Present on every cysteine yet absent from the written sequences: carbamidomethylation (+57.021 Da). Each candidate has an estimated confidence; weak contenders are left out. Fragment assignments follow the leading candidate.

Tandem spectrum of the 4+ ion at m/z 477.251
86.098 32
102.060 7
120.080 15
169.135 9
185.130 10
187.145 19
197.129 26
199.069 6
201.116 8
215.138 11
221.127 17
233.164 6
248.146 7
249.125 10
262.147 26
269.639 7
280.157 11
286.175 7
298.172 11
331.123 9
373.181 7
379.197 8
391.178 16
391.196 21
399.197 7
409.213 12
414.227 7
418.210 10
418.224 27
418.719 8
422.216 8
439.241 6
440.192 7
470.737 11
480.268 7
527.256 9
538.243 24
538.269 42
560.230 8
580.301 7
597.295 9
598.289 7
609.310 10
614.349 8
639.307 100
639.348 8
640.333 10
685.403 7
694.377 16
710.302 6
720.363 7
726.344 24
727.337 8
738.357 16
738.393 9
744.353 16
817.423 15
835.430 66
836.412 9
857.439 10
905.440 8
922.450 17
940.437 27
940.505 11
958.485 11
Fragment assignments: y2 262.147, y3 391.196, y4 538.269, y4++ 269.639, y5 639.307, y6 738.393, y7 835.430, y7++ 418.224, b2 185.130, b3 286.175, b4 414.227, b7 744.353, b8 857.439, b9 958.485, y3-H2O 373.181, y6-H2O 720.363, y7-H2O 817.423, y7-H2O++ 409.213, y12-H2O++ 694.377, b6-H2O 597.295, b6-NH3 598.289, b7-H2O 726.344, b7-NH3 727.337, internal-PV-CO 169.135, internal-IT-CO 187.145, internal-PV 197.129, internal-IT 215.138, internal-TF-CO 221.127, internal-TF 249.125, internal-SNE 331.123, imm L/I 86.098, imm F 120.080
Best candidate: LATQSNEITIPVTFESR
Confidence in the match: 0.99
Molecular formula: C83H136N22O29
Cleavages seen: 12 of 16
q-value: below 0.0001
Protein: Heat shock protein beta-1 (HSPB1, P04792)
Protein positions: 172-188
Organism: Homo sapiens
Observed mass: 1904.975 Da
Stretches of unproven order: L1-A2, S5-E7, S16-R17

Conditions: Material from Homo sapiens was analysed. Experimental condition: material: induced pluripotent stem cells; strain: 32R1-P32. Enzyme used for proteolysis: trypsin. The instrument in this experiment was TripleTOF 5600.